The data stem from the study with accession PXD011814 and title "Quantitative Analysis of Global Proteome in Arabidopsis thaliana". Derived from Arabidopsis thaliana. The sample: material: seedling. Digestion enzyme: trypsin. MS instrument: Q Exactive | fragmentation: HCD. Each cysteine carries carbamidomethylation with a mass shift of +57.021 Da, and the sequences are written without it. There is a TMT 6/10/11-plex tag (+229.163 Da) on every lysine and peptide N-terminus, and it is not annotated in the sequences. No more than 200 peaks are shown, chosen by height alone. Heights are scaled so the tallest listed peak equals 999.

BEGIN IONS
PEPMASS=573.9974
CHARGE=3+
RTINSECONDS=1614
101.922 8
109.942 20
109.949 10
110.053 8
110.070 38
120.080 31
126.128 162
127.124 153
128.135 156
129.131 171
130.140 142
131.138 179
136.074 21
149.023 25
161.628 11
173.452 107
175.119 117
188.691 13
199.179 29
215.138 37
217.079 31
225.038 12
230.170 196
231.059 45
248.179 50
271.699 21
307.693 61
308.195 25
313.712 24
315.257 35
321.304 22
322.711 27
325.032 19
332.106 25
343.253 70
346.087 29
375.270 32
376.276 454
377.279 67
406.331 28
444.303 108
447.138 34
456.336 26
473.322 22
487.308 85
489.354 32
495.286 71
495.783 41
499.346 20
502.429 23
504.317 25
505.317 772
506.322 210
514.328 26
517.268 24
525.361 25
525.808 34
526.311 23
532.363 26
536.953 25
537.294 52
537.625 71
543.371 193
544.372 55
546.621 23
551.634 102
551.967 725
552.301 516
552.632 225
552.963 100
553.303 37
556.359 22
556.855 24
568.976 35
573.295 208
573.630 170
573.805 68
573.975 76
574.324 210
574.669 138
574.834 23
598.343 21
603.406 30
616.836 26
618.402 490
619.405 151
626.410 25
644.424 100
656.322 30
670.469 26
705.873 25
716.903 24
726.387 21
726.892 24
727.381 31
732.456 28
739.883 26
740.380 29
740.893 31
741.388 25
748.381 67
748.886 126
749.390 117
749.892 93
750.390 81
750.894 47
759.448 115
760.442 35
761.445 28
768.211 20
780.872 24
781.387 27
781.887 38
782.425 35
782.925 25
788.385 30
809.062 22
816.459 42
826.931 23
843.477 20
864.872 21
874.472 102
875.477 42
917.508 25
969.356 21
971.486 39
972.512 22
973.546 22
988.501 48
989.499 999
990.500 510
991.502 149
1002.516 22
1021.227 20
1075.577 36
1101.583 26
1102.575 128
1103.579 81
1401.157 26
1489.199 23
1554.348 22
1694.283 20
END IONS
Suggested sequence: LTVTDDDIIEK
Conf.: 0.99
Mods: only the fixed ones
Molecular formula: C70[13C]8H132N14[15N]2O26
Theoretical neutral mass: 1718.9708 Da
Error: -0.2 ppm
Intensity explained: 52%
Cleavages seen: 10 of 10
Observed mass: 1718.970 Da
Stretches of unproven order: none
Annotation: 126.13 (reporter ion), 127.12 (reporter ion), 128.14 (reporter ion), 129.13 (reporter ion), 130.14 (reporter ion), 131.14 (reporter ion), 230.17 (intact tag), 231.06 (int DD), 315.26 (a1), 332.11 (int TDD), 343.25 (b1), 346.09 (int DDD), 376.28 (y1), 377.28 (y1 iso1), 444.30 (b2), 447.14 (int TDDD), 487.31 (y2-H2O), 505.32 (y2), 506.32 (y2 iso1), 525.36 (b3-H2O), 543.37 (b3), 544.37 (b3 iso1), 618.40 (y3), 619.41 (y3 iso1), 626.41 (b4-H2O), 644.42 (b4), 759.45 (b5), 874.47 (b6), 875.48 (b6 iso1), 971.49 (b7-H2O), 989.50 (b7), 990.50 (b7 iso1), 991.50 (b7 iso2), 1102.58 (b8), 1103.58 (b8 iso1)